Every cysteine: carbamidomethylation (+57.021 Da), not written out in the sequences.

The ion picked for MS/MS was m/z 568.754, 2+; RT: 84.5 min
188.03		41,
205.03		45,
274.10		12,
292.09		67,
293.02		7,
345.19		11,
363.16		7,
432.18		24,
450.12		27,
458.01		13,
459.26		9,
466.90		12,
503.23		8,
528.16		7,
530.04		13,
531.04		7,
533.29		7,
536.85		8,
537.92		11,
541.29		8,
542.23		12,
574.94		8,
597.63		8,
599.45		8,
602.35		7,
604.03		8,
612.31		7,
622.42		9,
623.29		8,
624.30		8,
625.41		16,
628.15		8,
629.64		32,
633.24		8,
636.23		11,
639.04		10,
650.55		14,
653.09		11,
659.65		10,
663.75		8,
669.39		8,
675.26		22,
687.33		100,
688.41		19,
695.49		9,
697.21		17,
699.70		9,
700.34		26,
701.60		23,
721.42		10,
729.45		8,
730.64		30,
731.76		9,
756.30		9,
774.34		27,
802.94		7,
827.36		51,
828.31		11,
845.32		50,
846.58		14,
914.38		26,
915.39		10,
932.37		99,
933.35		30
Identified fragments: 205.03 [y_1 +W], 292.09 [y_2 +S], 363.16 [y_3 +A], 450.12 [y_4 +S], 503.23 [b_4], 687.33 [b_6 +AL], 774.34 [b_7 +S], 845.32 [b_8 +A], 932.37 [b_9 +S], 188.03 [y_1-NH3], 274.10 [y_2-H2O], 432.18 [y_4-H2O], 756.30 [b_7-H2O], 827.36 [b_8-H2O], 914.38 [b_9-H2O], 688.41 [b_6 13C], 828.31 [b_8-H2O 13C], 915.39 [b_9-H2O 13C], 933.35 [b_9 13C]
Candidates: {"DSHYALSASW": 0.99}
Mods: none | Elemental formula: C51H69N13O17 | Share of listed intensity explained: 56% | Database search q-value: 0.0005 | Protein: Small ribosomal subunit protein RACK1 (cpc2, Q10281) | Precursor neutral mass: 1135.493 Da | Residues whose order the peaks leave open: D1-Y4, A5-L6

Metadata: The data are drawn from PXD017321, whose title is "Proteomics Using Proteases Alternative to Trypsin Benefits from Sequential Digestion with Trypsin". The sample was obtained from Schizosaccharomyces pombe OY26. Conditions of this sample: strain: oy26; material: whole cell lysate; extract: in-gel digest with AspN. The digesting enzyme was Asp-N. MS2 spectra: CID, acquired on LTQ Orbitrap Elite. Low-resolution MS/MS; allow 0.5 m/z on fragment masses.